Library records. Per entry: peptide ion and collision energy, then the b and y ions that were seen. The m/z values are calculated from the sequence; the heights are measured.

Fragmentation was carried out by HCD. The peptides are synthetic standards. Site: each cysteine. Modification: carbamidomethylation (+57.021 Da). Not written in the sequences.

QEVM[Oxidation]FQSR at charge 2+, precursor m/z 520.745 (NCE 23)
pico 175.119 intens. 90 [y1]
pico 258.108 intens. 294 [b2]
pico 262.151 intens. 489 [y2]
pico 342.660 intens. 388 [y5++]
pico 357.177 intens. 106 [b3]
pico 390.210 intens. 501 [y3]
pico 392.195 intens. 766 [y6++]
pico 456.716 intens. 13 [y7++]
pico 504.212 intens. 82 [b4]
pico 537.278 intens. 999 [y4]
pico 651.281 intens. 67 [b5]
pico 684.313 intens. 719 [y5]
pico 779.339 intens. 15 [b6]
pico 783.382 intens. 572 [y6]
pico 912.424 intens. 80 [y7]

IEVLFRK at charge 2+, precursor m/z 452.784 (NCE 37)
pico 147.113 intens. 85 [y1]
pico 243.134 intens. 714 [b2]
pico 282.187 intens. 44 [y4++]
pico 303.214 intens. 76 [y2]
pico 331.721 intens. 38 [y5++]
pico 342.202 intens. 73 [b3]
pico 396.242 intens. 17 [y6++]
pico 450.282 intens. 310 [y3]
pico 563.366 intens. 585 [y4]
pico 662.435 intens. 999 [y5]
pico 791.477 intens. 753 [y6]

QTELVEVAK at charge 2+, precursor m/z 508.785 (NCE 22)
pico 147.113 intens. 104 [y1]
pico 218.150 intens. 180 [y2]
pico 230.114 intens. 141 [b2]
pico 273.168 intens. 8 [y5++]
pico 317.218 intens. 154 [y3]
pico 329.710 intens. 29 [y6++]
pico 359.156 intens. 32 [b3]
pico 394.232 intens. 39 [y7++]
pico 444.755 intens. 33 [y8++]
pico 446.261 intens. 999 [y4]
pico 472.240 intens. 20 [b4]
pico 545.329 intens. 831 [y5]
pico 571.309 intens. 9 [b5]
pico 658.413 intens. 375 [y6]
pico 700.351 intens. 11 [b6]
pico 787.456 intens. 321 [y7]
pico 799.420 intens. 8 [b7]
pico 888.504 intens. 77 [y8]

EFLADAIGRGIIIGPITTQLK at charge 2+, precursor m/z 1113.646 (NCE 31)
pico 147.113 intens. 202 [y1]
pico 260.197 intens. 437 [y2]
pico 277.118 intens. 301 [b2]
pico 388.255 intens. 267 [y3]
pico 390.202 intens. 165 [b3]
pico 461.239 intens. 77 [b4]
pico 489.303 intens. 398 [y4]
pico 576.266 intens. 92 [b5]
pico 590.351 intens. 663 [y5]
pico 628.854 intens. 70 [b12++]
pico 647.304 intens. 201 [b6]
pico 703.435 intens. 22 [y6]
pico 713.906 intens. 68 [b14++]
pico 733.956 intens. 51 [y14++]
pico 760.388 intens. 105 [b7]
pico 762.433 intens. 22 [b15++]
pico 790.498 intens. 18 [y15++]
pico 800.488 intens. 273 [y7]
pico 818.975 intens. 28 [b16++]
pico 826.017 intens. 741 [y16++]
pico 857.509 intens. 999 [y8]
pico 883.530 intens. 67 [y17++]
pico 919.049 intens. 91 [y18++]
pico 920.022 intens. 101 [b18++]
pico 970.593 intens. 371 [y9]
pico 973.510 intens. 158 [b9]
pico 975.591 intens. 112 [y19++]
pico 984.052 intens. 24 [b19++]
pico 1030.532 intens. 63 [b10]
pico 1040.594 intens. 88 [b20++]
pico 1049.125 intens. 88 [y20++]
pico 1083.677 intens. 257 [y10]
pico 1143.616 intens. 428 [b11]
pico 1253.783 intens. 102 [y12]
pico 1256.700 intens. 543 [b12]
pico 1369.784 intens. 902 [b13]
pico 1426.805 intens. 290 [b14]
pico 1466.905 intens. 131 [y14]
pico 1636.942 intens. 188 [b16]
pico 1737.990 intens. 57 [b17]
pico 1839.037 intens. 53 [b18]

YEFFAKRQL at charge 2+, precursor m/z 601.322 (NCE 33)
pico 132.102 intens. 8 [y1]
pico 260.160 intens. 15 [y2]
pico 272.682 intens. 8 [y4++]
pico 293.113 intens. 999 [b2]
pico 308.200 intens. 51 [y5++]
pico 381.735 intens. 204 [y6++]
pico 416.262 intens. 178 [y3]
pico 440.182 intens. 168 [b3]
pico 455.269 intens. 480 [y7++]
pico 471.745 intens. 14 [b7++]
pico 519.790 intens. 171 [y8++]
pico 535.775 intens. 22 [b8++]
pico 544.357 intens. 256 [y4]
pico 587.250 intens. 9 [b4]
pico 615.394 intens. 628 [y5]
pico 658.287 intens. 4 [b5]
pico 762.462 intens. 533 [y6]
pico 909.531 intens. 584 [y7]
pico 942.483 intens. 14 [b7]
pico 1038.573 intens. 124 [y8]

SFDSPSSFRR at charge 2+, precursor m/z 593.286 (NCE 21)
pico 175.119 intens. 45 [y1]
pico 235.108 intens. 24 [b2]
pico 350.135 intens. 18 [b3]
pico 375.206 intens. 34 [y6++]
pico 418.722 intens. 999 [y7++]
pico 476.236 intens. 39 [y8++]
pico 565.320 intens. 18 [y4]
pico 652.353 intens. 14 [y5]
pico 951.464 intens. 17 [y8]
pico 1011.453 intens. 39 [b9]

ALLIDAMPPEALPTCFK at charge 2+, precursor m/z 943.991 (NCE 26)
pico 147.113 intens. 3 [y1]
pico 185.128 intens. 36 [b2]
pico 294.181 intens. 6 [y2]
pico 298.213 intens. 122 [b3]
pico 411.297 intens. 27 [b4]
pico 454.212 intens. 8 [y3]
pico 531.768 intens. 3 [y9++]
pico 580.294 intens. 111 [y10++]
pico 597.361 intens. 130 [b6]
pico 645.815 intens. 2 [y11++]
pico 652.312 intens. 156 [y5]
pico 728.401 intens. 102 [b7]
pico 765.396 intens. 29 [y6]
pico 825.454 intens. 4 [b8]
pico 836.433 intens. 22 [y7]
pico 965.476 intens. 10 [y8]
pico 1062.529 intens. 55 [y9]
pico 1122.586 intens. 3 [b11]
pico 1159.582 intens. 999 [y10]
pico 1235.670 intens. 10 [b12]
pico 1290.622 intens. 96 [y11]
pico 1361.659 intens. 34 [y12]
pico 1476.686 intens. 60 [y13]
pico 1589.770 intens. 10 [y14]